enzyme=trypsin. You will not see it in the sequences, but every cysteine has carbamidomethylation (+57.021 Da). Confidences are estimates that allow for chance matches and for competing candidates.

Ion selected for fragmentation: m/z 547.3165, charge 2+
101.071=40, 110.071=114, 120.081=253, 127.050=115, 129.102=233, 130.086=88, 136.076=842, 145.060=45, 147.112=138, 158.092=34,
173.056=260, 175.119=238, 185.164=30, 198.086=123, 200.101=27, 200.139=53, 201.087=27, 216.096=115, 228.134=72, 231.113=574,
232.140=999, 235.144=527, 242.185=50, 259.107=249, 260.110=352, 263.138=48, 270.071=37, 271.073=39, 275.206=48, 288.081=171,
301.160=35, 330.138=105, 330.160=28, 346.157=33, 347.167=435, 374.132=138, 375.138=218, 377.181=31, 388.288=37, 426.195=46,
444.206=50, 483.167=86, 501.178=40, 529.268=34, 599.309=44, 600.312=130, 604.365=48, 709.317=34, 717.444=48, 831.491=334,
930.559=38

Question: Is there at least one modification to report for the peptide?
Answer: Negative.

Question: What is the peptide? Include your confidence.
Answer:
1) YVNLSELKK, probability 99%

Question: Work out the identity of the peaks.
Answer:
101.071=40 ?, 110.071=114 ?, 120.081=253 ?, 127.050=115 ?, 129.102=233 y1-H2O, 130.086=88 y1-NH3, 136.076=842 immonium Y, 145.060=45 ?, 147.112=138 y1, 158.092=34 ?,
173.056=260 ?, 175.119=238 ?, 185.164=30 ?, 198.086=123 ?, 200.101=27 ?, 200.139=53 ?, 201.087=27 ?, 216.096=115 ?, 228.134=72 ?, 231.113=574 ?,
232.140=999 ?, 235.144=527 a2, 242.185=50 ?, 259.107=249 ?, 260.110=352 ?, 263.138=48 b2, 270.071=37 ?, 271.073=39 ?, 275.206=48 y2, 288.081=171 ?,
301.160=35 ?, 330.138=105 ?, 330.160=28 ?, 346.157=33 ?, 347.167=435 ?, 374.132=138 ?, 375.138=218 ?, 377.181=31 b3, 388.288=37 y3, 426.195=46 ?,
444.206=50 NLSE internal, 483.167=86 ?, 501.178=40 ?, 529.268=34 ?, 599.309=44 ?, 600.312=130 ?, 604.365=48 y5, 709.317=34 ?, 717.444=48 y6, 831.491=334 y7,
930.559=38 y8

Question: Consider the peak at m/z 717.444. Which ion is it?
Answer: At m/z 717.444 the ion is y6, which denotes the last 6 residues (LSELKK), charge 1+.